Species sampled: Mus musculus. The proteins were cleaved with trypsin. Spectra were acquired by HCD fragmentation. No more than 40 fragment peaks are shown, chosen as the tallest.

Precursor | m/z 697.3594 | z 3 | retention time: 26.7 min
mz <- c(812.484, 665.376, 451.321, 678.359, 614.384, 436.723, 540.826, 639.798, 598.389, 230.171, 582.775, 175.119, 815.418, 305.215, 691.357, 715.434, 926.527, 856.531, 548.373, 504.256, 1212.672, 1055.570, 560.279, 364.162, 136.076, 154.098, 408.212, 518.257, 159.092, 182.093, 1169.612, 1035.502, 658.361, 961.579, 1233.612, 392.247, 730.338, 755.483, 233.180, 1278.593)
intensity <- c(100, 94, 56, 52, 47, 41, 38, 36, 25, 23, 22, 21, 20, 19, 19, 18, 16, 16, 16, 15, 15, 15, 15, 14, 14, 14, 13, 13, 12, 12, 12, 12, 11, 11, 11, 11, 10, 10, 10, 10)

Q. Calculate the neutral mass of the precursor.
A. 2089.056 Da, the result of (m/z minus 1.00728) times 3.

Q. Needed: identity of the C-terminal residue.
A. It is lysine (K).

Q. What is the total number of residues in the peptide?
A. 12 residues.

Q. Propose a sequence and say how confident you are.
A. [+304.2071]-MQNHGYENPTYK[+304.2071] (99%)

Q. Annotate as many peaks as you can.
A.
y4+ 812.484
y1+ 451.321
b3+ 678.359
y2+ 614.384
b5++ 436.723
b8++ 639.798
b7++ 582.775
b4+ 815.418
cleaved tag 305.215
parent-H2O+++ 691.357
y3+ 715.434
y5+ 926.527
y6+ 1055.570
imm(Y) 136.076
b4++ 408.212
b6++ 518.257
b6+ 1035.502
b10-NH3++ 730.338
b8+ 1278.593

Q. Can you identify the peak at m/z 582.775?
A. You are looking at b7++ at m/z 582.775, which corresponds to the first 7 residues (MQNHGYE), charge 2+.

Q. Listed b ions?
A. b3, b4, b5, b6, b7 and b8.

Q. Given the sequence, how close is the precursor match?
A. With a calculated m/z of 697.3589, the error comes to +0.7 ppm.